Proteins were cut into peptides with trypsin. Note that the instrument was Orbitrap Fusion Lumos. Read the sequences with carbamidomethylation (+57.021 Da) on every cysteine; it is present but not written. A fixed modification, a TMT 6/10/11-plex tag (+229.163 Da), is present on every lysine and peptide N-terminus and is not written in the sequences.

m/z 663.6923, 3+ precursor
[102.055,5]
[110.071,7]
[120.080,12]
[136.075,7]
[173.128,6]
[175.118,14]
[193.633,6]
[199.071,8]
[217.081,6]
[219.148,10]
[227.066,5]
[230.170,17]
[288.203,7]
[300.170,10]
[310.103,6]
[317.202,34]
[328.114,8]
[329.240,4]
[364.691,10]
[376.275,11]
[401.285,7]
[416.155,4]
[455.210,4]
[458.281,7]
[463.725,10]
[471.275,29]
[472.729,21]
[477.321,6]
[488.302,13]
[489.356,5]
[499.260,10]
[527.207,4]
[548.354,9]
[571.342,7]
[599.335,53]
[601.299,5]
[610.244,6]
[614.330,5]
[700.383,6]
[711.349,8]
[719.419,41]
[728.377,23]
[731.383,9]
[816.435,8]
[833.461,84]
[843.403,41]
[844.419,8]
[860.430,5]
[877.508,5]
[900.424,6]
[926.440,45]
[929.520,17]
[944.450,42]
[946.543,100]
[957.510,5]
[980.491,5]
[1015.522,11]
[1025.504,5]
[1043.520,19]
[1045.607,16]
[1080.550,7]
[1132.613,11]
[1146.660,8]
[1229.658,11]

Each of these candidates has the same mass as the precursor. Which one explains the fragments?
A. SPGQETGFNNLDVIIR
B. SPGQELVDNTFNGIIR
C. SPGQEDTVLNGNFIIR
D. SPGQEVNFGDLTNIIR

C: SPGQEDTVLNGNFIIR. Matched b and y ion counts: 7 for A, 8 for B, 16 for C and 7 for D.

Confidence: 99%
Assigned peaks: 102.055 (imm. E), 120.080 (imm. F), 175.118 (y1), 199.071 (internal DT-18), 217.081 (internal DT), 230.170 (intact tag), 288.203 (y2), 317.202 (b1), 401.285 (y3), 471.275 (b3), 527.207 (internal PGQED), 548.354 (y4), 571.342 (a4), 599.335 (b4), 700.383 (a5), 711.349 (b5-17), 719.419 (y6), 728.377 (b5), 816.435 (y7-17), 833.461 (y7), 843.403 (b6), 926.440 (b7-18), 929.520 (y8-17), 944.450 (b7), 946.543 (y8), 1015.522 (a8), 1025.504 (b8-18), 1043.520 (b8), 1045.607 (y9), 1146.660 (y10)